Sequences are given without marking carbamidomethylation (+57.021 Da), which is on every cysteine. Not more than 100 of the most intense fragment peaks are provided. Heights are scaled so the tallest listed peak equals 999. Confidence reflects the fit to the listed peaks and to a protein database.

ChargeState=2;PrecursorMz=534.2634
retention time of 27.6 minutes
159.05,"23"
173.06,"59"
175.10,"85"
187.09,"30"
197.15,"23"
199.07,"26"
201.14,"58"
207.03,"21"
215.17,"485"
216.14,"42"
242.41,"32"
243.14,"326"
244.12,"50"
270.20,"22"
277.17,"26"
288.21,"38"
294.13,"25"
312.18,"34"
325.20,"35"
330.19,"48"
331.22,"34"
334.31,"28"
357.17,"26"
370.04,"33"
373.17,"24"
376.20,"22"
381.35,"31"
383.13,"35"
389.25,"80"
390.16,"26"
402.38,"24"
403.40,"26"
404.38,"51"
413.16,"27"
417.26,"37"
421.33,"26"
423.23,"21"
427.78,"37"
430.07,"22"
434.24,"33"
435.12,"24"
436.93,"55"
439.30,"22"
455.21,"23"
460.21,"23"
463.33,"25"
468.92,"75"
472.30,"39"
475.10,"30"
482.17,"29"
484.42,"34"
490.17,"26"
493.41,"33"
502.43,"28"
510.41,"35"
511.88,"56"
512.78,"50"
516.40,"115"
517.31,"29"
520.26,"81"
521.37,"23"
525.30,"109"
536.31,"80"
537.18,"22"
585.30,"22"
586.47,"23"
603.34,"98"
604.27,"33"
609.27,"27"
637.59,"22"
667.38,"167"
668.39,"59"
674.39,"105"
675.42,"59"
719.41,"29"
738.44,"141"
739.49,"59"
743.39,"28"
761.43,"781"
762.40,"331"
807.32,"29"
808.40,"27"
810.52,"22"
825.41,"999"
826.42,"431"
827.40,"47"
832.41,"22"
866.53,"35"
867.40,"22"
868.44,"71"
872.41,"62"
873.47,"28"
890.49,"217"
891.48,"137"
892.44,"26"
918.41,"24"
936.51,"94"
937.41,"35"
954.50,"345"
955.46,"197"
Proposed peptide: IESAM[Oxidation]MTIR (prob. 65%) / IESAMM[Oxidation]TIR (prob. 30%)
Neutral mass: 1066.512 Da
Annotated peaks for the first candidate: y1 +R at 175.10 | y2 +I at 288.21 | y3 +T at 389.25 | y4 +M at 520.26 | y5 +M[Oxidation] at 667.38 | y6 +A at 738.44 | y7 +S at 825.41 | y8 +E at 954.50 | b2 +IE at 243.14 | b3 +S at 330.19 | y2-H2O at 270.20 | y8-H2O at 936.51 | b3-H2O at 312.18 | a2 at 215.17 | precursor-H2O++ at 525.30 | y3 isotope at 390.16 | y4 isotope at 521.37 | y5 isotope at 668.39 | y6 isotope at 739.49 | y7 isotope at 826.42 | y8 isotope at 955.46

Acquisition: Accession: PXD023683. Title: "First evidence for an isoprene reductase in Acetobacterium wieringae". Experimental condition: organism: enrichment culture (Acetobacterium wieringae and Comamonas sp.); material: cells; medium: H2/bicarbonate minimal medium; treatment: isoprene; time: 10 days. The peptides come from proteins digested with trypsin. Measured on Orbitrap Fusion Lumos (HCD). Fragment tolerance: 0.5 m/z.